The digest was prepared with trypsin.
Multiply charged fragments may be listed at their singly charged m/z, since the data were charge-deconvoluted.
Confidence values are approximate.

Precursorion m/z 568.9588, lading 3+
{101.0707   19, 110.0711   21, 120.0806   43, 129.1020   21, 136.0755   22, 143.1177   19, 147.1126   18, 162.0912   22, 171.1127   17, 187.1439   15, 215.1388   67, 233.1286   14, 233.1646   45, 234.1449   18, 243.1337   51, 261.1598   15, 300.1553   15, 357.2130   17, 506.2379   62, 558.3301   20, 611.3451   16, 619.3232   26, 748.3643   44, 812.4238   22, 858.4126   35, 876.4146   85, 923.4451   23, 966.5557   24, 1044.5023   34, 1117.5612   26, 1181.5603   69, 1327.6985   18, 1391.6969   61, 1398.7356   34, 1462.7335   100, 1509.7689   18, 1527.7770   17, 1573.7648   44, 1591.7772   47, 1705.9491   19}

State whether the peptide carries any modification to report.
Yes. To be listed: oxidation on M11.

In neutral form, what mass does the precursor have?
1703.855 Da, i.e. (m/z − 1.00728) × 3.

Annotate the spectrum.
| m/z | ion |
|---|---|
| 1462.7335 | y13 |
| 1181.5603 | y10 |
| 215.1388 | a2 |
| 1391.6969 | y12 |
| 243.1337 | b2 |
| 1591.7772 | y14 |
| 1573.7648 | y14-H2O |
| 1398.7356 | y13-CH4SO |
| 1044.5023 | y9 |
| 1117.5612 | y10-CH4SO |
| 136.0755 | Y immonium |
| 110.0711 | H immonium |
| 129.1020 | y1-H2O |
| 1327.6985 | y12-CH4SO |
| 147.1126 | y1 |
| 234.1449 | y2 |
| 1527.7770 | y14-CH4SO |

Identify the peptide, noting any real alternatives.
IEAPIHSSNVM(+15.99)LYSK
P(correct): 0.99